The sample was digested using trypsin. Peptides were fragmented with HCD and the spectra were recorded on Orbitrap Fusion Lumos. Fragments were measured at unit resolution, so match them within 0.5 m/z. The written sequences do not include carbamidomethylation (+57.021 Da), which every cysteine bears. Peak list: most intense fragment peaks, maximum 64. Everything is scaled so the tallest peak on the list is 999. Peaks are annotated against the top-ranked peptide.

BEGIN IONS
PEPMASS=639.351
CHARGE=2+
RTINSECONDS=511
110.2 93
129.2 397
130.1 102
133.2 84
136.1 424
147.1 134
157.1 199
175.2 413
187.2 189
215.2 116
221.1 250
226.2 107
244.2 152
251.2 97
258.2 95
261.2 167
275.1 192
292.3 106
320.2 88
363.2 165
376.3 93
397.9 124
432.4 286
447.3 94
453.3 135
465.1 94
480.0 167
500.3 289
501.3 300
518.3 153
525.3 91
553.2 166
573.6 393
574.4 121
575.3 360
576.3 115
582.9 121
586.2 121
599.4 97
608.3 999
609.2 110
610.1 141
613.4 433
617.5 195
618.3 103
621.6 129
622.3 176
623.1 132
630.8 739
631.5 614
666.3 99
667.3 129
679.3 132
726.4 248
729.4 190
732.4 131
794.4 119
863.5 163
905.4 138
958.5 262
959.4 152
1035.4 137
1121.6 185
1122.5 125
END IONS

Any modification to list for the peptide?
Modifications to report: none.

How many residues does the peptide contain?
Residue count: 11.

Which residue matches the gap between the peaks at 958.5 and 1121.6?
The gap is 163.1, which matches tyrosine (Y), residue mass 163.1.

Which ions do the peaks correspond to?
m/z 175.2: y(1) +R
m/z 574.4: y(5)
m/z 732.4: y(7) +GT
m/z 958.5: y(9) +PE
m/z 480.0: y(9)^2
m/z 1121.6: y(10) +Y
m/z 320.2: b(2) +RY
m/z 157.1: y(1)-H2O
m/z 586.2: b(5)-NH3
m/z 129.2: a(1)
m/z 292.3: a(2)
m/z 518.3: a(4)
m/z 630.8: precursor-H2O^2
m/z 136.1: imm Y
m/z 959.4: y(9) 13C
m/z 1122.5: y(10) 13C

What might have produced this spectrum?
1) RYPEGTKLTGR (0.98)

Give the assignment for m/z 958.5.
For m/z 958.5, the assignment is y(9): the last 9 residues (PEGTKLTGR), charge 1+.

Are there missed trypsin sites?
missed=2; after R1 and K7.